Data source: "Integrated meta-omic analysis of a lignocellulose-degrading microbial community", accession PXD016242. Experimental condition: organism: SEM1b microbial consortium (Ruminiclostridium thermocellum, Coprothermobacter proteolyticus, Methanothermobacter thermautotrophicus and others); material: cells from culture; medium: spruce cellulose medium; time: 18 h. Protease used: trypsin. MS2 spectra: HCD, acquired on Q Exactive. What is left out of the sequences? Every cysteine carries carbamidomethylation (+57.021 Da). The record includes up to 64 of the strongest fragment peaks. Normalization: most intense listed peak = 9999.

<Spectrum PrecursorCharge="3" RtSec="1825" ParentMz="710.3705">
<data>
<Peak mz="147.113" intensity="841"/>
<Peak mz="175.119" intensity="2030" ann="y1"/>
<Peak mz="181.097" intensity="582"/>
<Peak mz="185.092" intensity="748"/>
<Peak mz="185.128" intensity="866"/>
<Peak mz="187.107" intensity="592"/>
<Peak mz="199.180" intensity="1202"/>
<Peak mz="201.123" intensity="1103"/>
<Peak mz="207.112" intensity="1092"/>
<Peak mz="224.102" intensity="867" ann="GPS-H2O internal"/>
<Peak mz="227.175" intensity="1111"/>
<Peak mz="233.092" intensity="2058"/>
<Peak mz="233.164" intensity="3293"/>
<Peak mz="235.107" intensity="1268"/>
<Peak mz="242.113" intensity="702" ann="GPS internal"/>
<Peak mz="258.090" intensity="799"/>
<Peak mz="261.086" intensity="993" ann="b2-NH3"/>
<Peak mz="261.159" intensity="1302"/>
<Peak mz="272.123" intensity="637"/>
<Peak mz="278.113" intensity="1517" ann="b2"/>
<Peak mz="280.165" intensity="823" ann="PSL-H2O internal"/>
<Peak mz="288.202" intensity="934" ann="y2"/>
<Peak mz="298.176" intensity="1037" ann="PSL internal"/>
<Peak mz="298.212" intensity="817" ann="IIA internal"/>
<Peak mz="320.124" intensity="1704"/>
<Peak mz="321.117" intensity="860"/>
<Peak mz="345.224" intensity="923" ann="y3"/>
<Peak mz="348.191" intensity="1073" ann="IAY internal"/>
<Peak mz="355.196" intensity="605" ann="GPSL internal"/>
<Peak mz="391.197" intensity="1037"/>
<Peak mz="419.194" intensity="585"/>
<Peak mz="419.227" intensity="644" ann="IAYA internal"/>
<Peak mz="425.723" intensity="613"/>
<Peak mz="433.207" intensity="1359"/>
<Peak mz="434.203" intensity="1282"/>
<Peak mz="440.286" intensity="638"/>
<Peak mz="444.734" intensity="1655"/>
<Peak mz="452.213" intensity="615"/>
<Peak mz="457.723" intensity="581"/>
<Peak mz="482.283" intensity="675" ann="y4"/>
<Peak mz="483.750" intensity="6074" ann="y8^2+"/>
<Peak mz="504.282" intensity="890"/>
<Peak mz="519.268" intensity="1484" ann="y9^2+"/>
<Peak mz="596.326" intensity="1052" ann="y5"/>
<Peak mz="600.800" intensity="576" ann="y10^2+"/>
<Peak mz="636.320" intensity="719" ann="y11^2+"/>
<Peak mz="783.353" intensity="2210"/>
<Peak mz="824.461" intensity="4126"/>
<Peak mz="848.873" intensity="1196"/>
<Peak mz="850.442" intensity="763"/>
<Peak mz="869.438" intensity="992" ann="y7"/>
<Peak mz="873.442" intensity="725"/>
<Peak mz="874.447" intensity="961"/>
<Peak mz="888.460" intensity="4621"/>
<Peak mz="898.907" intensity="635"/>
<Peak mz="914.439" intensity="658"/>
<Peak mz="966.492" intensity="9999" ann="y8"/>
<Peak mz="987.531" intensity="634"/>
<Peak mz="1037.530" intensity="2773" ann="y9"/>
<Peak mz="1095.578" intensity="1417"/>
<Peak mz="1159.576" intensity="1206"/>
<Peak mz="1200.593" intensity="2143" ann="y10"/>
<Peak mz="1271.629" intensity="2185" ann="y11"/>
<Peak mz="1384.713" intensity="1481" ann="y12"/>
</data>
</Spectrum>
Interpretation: YNGPSLIIAYAPCINHGIR
P(correct): 0.99
Alternatives: nothing close
Modifications: only the fixed ones; Molecular formula: C96H149N27O26S; Precursor error: +0.4 ppm; Bonds covered: 12 of 18; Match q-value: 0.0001; From protein: Pyruvate:ferredoxin oxidoreductase (nifJ1, L7VLU8); Organism: Thermoclostridium stercorarium; Residues whose order the peaks leave open: Y1-N2, G3-I7, C13-I14